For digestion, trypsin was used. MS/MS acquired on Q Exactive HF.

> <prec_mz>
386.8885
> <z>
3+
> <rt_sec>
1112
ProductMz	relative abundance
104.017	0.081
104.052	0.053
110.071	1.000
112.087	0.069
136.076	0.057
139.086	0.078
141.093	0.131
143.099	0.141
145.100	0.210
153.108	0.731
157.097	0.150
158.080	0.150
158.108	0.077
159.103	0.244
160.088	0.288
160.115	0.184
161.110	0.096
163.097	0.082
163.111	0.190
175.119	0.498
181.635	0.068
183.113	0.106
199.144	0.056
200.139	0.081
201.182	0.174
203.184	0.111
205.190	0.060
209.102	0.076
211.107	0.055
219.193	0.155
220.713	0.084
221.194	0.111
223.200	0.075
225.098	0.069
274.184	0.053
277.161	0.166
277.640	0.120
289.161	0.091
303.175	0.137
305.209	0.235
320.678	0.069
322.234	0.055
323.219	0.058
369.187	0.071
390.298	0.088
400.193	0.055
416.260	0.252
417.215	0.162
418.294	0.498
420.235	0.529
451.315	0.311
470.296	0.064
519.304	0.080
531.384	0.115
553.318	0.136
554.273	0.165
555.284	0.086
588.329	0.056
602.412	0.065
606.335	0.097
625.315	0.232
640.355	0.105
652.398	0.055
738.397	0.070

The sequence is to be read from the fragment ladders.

The precursor ion at m/z 386.8885 carries charge 3+, so its neutral mass is 1157.644 Da.

The y-ion series, read from the C-terminus, with a start of 19.018 (water plus a proton):
y1 175.119: +156.101 = R
y2 303.175: +128.056 = Q
y3 416.260: +113.085 = L/I
y4 553.318: +137.058 = H
y5 640.355: +87.037 = S
MH+ - last y ion: 518.30 = a gap that may be D + V, after taking off the terminal +304.21 (this step gives no order)

The b ions, taken from the N-terminus, build up from a proton (1.007):
b1 420.235: +419.228 = D with the terminal +304.21
b2 519.304: +99.069 = V
b3 606.335: +87.031 = S

Match: (+304.21)-DVSHLQR, calculated mass 1157.646 Da. Note that the steps do not separate L from I.

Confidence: firm, 99%
Matched peaks:
imm H 110.071
b1+ 420.235
y1+ 175.119
y3+ 416.260
cleaved tag 305.209
y4++ 277.161
y2+ 303.175
y4+ 553.318
y5+ 640.355
b3+ 606.335
b2+ 519.304
imm R-NH3 112.087
y5++ 320.678
b3-H2O+ 588.329